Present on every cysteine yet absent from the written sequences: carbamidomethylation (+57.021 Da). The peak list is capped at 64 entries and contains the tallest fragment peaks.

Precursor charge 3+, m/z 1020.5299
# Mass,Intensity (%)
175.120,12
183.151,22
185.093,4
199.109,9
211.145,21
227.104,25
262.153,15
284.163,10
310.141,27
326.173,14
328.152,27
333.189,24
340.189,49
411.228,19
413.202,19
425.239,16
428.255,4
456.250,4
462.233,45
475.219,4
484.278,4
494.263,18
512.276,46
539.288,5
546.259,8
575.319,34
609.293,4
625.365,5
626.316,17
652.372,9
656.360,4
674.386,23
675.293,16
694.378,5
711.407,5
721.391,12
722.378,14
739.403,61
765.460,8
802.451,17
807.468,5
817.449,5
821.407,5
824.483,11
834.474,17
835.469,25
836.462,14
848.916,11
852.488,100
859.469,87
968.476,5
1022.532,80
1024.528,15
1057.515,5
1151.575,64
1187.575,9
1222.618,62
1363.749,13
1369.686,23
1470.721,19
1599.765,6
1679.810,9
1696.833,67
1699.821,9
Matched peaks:
175.120  y1 +R
262.153  y2 +S
333.189  y3 +A
462.233  y4 +E
575.319  y5 +I
674.386  y6 +V
802.451  y7 +Q
859.469  y8 +G
1022.532  y9 +Y
1151.575  y10 +E
1222.618  y11 +A
1369.686  y12 +F
1470.721  y13 +T
1599.765  y14 +E
1696.833  y15 +P
848.916  y15^2
185.093  b2 +SP
284.163  b3 +V
413.202  b4 +E
512.276  b5 +V
626.316  b6 +N
739.403  b7 +L
852.488  b8 +I
1363.749  b13
1679.810  y15-17
494.263  b5-18
609.293  b6-17
721.391  b7-18
722.378  b7-17
834.474  b8-18
835.469  b8-17
484.278  a5
711.407  a7
183.151  IP-28 internal
199.109  TP internal
211.145  IP internal
227.104  PE internal
310.141  TPE-18 internal
326.173  PVE internal
328.152  TPE internal
340.189  PIE internal
411.228  PIEA internal
425.239  PVEV internal
456.250  EVNL internal
475.219  PETF internal
539.288  PVEVN internal
546.259  PETFA internal
652.372  PVEVNL internal
Likeliest peptide: SPVEVNLIPIEATPETFAEYGQVIEASR
Posterior probability: 99%
Calculated monoisotopic mass: 3058.5499 Da
Error: +5.9 ppm
Explained intensity: 91%
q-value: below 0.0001
Protein match: Ureidoglycolate hydrolase (At2g35810, A0A654EZ82)
Observed mass: 3058.568 Da

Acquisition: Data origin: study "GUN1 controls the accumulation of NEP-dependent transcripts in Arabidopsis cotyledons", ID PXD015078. Organism(s): Arabidopsis thaliana. Experimental condition: strain: Col-0; genotype: wild type; material: seedlings (cotyledons); treatment: lincomycin; time: 6 days after sowing; extract: soluble protein fraction. Protease used: trypsin. Measurements were performed with Q Exactive as the instrument.